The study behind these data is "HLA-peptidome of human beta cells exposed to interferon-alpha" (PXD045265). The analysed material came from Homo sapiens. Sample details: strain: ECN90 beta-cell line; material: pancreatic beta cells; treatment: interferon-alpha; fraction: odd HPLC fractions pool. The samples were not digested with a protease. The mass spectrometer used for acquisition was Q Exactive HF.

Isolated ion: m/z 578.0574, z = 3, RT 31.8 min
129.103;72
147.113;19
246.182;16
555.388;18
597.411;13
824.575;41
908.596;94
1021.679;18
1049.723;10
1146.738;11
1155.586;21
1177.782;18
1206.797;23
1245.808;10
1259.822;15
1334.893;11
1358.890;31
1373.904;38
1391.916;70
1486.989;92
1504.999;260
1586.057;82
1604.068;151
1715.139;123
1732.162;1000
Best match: KVLGKGKLPKQPVIVK [0.99]
PTMs: none
Calculated mass: 1731.1498 Da
Precursor mass error: +0.3 ppm
Bond coverage: 12 of 15
Taxon: Homo sapiens
Stretches of unproven order: G6-K7, P9-K10, P12-V13
Explained peaks:
129.103;72 <y1-H2O>
147.113;19 <y1>
246.182;16 <y2>
555.388;18 <y5>
597.411;13 <?>
824.575;41 <b8>
908.596;94 <y8>
1021.679;18 <y9>
1049.723;10 <b10>
1146.738;11 <?>
1155.586;21 <?>
1177.782;18 <b11>
1206.797;23 <y11>
1245.808;10 <?>
1259.822;15 <?>
1334.893;11 <y12>
1358.890;31 <?>
1373.904;38 <b13>
1391.916;70 <y13>
1486.989;92 <b14>
1504.999;260 <y14>
1586.057;82 <b15>
1604.068;151 <y15>
1715.139;123 <?>
1732.162;1000 <precursor>